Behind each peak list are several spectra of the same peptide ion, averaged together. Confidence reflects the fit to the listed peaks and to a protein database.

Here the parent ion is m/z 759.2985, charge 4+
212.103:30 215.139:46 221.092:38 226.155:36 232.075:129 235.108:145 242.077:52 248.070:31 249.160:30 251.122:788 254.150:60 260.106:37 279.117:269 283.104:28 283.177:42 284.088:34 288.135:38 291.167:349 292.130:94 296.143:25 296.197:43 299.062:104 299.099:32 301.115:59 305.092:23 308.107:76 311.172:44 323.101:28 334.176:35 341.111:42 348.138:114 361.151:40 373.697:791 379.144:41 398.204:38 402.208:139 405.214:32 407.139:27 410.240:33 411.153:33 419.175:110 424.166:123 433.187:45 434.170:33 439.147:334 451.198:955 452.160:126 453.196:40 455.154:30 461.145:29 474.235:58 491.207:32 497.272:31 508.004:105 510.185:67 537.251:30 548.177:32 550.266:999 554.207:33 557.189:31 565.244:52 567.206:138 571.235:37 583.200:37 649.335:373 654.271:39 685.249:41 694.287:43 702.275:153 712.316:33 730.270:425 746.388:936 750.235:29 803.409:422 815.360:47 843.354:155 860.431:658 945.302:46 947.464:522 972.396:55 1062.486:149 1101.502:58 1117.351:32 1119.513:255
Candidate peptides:
- N[Deamidated]M[Oxidation]FC[Carbamidomethyl]AGYLEGGKDS[Phospho]C[Carbamidomethyl]QGDSGGPVVC[Carbamidomethyl]SGK, probability 50%
- N[Deamidated]M[Oxidation]FC[Carbamidomethyl]AGY[Phospho]LEGGKDSC[Carbamidomethyl]QGDSGGPVVC[Carbamidomethyl]SGK, probability 40%
Fragment assignments for the leading candidate: [(212.10, "GGP internal"), (221.09, "GY internal"), (232.08, "C[Carbamidomethyl]A internal"), (248.07, "C[Carbamidomethyl]S internal"), (254.15, "GPV internal"), (260.11, "VC[Carbamidomethyl] internal"), (291.17, "y3"), (292.13, "AGY internal"), (296.20, "PVV internal"), (301.12, "QGD internal"), (305.09, "C[Carbamidomethyl]SG internal"), (308.11, "FC[Carbamidomethyl] internal"), (311.17, "GGPV internal"), (334.18, "GYL internal"), (373.70, "y7^2"), (379.14, "FC[Carbamidomethyl]A internal"), (402.21, "y8^2"), (405.21, "AGYL internal"), (433.19, "y4-H2O"), (434.17, "y4-NH3"), (451.20, "y4"), (452.16, "C[Carbamidomethyl]AGY internal"), (461.15, "C[Carbamidomethyl]QGD internal"), (474.24, "y10^2"), (550.27, "y5"), (649.34, "y6"), (746.39, "y7"), (803.41, "y8"), (860.43, "y9"), (947.46, "y10"), (1062.49, "y11"), (1101.50, "y12-H2O"), (1119.51, "y12")]

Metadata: The specimen is from Escherichia coli. Spectra were acquired by HCD fragmentation.